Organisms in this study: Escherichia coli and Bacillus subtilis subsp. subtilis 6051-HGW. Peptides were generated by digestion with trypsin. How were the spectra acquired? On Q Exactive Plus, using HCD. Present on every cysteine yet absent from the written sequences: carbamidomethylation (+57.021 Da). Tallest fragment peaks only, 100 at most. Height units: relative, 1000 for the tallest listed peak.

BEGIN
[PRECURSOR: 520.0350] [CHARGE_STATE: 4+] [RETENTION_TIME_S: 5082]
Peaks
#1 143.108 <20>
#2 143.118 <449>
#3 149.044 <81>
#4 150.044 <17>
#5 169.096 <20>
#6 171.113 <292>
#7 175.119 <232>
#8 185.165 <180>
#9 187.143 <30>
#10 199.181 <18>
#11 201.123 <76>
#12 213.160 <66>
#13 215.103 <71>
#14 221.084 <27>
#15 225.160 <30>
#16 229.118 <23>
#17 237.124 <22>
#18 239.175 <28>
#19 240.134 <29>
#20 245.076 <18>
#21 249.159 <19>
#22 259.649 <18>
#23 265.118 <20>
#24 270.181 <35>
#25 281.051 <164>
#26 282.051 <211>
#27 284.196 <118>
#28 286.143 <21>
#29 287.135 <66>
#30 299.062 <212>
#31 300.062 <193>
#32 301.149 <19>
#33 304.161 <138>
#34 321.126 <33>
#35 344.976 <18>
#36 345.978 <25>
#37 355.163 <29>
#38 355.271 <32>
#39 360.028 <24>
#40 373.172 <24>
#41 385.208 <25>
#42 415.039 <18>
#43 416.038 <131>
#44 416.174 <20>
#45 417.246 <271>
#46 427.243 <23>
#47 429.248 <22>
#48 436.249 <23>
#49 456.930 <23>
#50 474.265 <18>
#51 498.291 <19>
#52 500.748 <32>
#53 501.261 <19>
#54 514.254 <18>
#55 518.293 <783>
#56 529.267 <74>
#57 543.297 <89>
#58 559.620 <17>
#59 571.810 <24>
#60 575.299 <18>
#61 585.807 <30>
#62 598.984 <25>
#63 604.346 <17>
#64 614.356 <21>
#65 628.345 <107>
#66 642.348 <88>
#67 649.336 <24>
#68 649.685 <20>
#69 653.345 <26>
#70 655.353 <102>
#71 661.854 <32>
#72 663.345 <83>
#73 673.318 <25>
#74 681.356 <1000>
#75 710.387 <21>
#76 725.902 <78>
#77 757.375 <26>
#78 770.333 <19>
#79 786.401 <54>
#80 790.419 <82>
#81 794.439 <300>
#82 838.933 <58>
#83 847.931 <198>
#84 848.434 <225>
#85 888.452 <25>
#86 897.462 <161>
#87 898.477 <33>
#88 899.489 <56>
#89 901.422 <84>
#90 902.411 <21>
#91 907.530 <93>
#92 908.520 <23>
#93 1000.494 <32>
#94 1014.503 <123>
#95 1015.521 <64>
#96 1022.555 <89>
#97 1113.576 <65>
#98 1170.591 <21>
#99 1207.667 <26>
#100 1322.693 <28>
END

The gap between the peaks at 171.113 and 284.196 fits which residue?
The step is 113.083; leucine or isoleucine (L/I) has residue mass 113.084 and matches it.

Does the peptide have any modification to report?
The answer is no.

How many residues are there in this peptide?
The peptide is 18 residues long.

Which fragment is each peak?
y5 681.356, y4 518.293, a2 143.118, y6 794.439, b2 171.113, y3 417.246, y1 175.119, y14(2+) M+1 848.434, y14(2+) 847.931, int LV-28 185.165, y15(2+) 897.462, y2 304.161, b3 284.196, y17(3+) 655.353, y7 907.530, y8 1022.555, b12(2+) 642.348, y5-18 663.345, y13(2+) 790.419, y12(2+) 725.902, int DL-28 201.123, int VD 215.103, int LV 213.160, y2-17 287.135, y14-18(2+) 838.933, int GLV 270.181, y11(2+) 661.854, b11(2+) 585.807, int DEK-18 355.163, y11 1322.693, y10 1207.667, y11-17(2+) 653.345, int GLVD 385.208, y15-18(2+) 888.452, int DEK 373.172, int DL 229.118, int KDGK 429.248, int YT-28 237.124, b11 1170.591, int DGKD 416.174, int YT 265.118, int KDG 301.149, y4-17 501.261, b5 498.291, int DE 245.076, y4(2+) 259.649, y10(2+) 604.346

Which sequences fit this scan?
LGLVDEKDGKDLLYTLER - 99%

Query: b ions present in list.
b2, b3, b5, b11 and b12.